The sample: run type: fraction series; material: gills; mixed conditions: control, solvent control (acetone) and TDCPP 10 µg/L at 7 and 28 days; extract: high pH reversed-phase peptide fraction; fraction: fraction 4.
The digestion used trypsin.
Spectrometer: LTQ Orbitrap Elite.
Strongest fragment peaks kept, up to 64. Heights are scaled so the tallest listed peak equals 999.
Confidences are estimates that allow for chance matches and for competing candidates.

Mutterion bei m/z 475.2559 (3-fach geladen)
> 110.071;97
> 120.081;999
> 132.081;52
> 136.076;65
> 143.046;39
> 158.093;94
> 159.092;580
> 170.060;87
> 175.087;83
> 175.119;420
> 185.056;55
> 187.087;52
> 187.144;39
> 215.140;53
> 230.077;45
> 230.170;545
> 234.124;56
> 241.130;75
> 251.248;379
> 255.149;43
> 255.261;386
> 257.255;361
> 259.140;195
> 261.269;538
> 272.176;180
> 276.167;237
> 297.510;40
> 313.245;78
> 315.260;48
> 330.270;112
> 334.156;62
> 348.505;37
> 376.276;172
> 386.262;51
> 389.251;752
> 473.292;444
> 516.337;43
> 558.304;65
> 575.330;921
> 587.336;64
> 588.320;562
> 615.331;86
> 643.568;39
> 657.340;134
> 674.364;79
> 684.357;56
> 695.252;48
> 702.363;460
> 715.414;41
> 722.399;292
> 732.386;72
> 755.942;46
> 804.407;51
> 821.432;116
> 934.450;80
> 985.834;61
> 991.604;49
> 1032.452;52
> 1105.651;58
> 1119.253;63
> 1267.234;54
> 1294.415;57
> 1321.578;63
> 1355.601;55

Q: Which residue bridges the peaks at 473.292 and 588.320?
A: The gap amounts to 115.028; the matching residue is aspartate (D) at residue mass 115.027.

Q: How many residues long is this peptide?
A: The peptide is 9 residues long.

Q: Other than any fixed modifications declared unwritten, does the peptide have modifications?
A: Yes - a TMT 6/10/11-plex tag on K2.

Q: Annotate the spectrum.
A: 175.119 y1 +R, 276.167 y2 +T, 389.251 y3 +I, 575.330 y4 +W, 722.399 y5 +F, 473.292 b2 +DK(+229.16), 588.320 b3 +D, 702.363 b4 +N, 158.093 y1-NH3, 259.140 y2-NH3, 558.304 y4-NH3, 934.450 y7-NH3, 684.357 b4-H2O, 674.364 a4, 187.144 int IT-CO, 215.140 int IT, 230.077 int DN, 334.156 int FW, 587.336 int K(+229.16)DN, 120.081 imm F, 159.092 imm W, 230.170 intact tag

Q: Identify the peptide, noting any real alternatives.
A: DK(+229.16)DNFWITR, probability 0.99

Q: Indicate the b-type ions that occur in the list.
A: b2, b3 and b4.

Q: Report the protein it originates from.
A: Actin-related protein 2 (MGAL_10B061565, A0A8B6EGI0), residues 367 to 375.

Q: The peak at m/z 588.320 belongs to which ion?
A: Peak at m/z 588.320, assigned b3: the first 3 residues (DKD), charge 1+.

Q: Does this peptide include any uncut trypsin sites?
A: 1; cleavage was missed after K2.